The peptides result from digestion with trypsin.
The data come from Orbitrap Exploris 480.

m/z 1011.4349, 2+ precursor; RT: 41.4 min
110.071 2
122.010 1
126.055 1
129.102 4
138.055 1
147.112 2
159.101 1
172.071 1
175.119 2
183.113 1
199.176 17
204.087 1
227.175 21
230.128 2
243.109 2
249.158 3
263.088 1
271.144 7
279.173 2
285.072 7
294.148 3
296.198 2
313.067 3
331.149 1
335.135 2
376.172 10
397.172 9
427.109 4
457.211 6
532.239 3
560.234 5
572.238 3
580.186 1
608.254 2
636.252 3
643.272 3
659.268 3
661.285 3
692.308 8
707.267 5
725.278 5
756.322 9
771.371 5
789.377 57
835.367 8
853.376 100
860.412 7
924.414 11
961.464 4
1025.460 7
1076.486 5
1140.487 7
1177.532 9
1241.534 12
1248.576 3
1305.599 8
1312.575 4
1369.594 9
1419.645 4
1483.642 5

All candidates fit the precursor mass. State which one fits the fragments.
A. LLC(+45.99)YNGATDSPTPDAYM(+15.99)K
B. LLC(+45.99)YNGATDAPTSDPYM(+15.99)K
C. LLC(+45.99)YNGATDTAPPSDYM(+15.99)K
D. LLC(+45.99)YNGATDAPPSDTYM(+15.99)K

The answer is C. Counting the matched b and y ions gives 12 for A, 12 for B, 16 for C and 11 for D.

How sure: secure, 99%
Assignments: {"129.102": "y1-H2O", "147.112": "y1", "172.071": "int. NG", "227.175": "b2", "243.109": "int. NGA", "263.088": "int. LC(+45.99)", "285.072": "int. C(+45.99)Y-CO", "294.148": "y2", "313.067": "int. C(+45.99)Y", "335.135": "int. YNG", "376.172": "b3", "397.172": "int. PPSD", "427.109": "int. C(+45.99)YN", "457.211": "y3", "560.234": "int. PPSDY", "572.238": "y4", "636.252": "b5-NH3", "659.268": "y5", "707.267": "int. PPSDYM(+15.99)", "756.322": "y6", "789.377": "y7-CH4SO", "835.367": "y7-H2O", "853.376": "y7", "860.412": "y8-CH4SO", "924.414": "y8", "961.464": "y9-CH4SO", "1025.460": "y9", "1076.486": "y10-CH4SO", "1140.487": "y10", "1177.532": "y11-CH4SO", "1241.534": "y11", "1248.576": "y12-CH4SO", "1305.599": "y13-CH4SO", "1312.575": "y12", "1369.594": "y13", "1419.645": "y14-CH4SO", "1483.642": "y14"}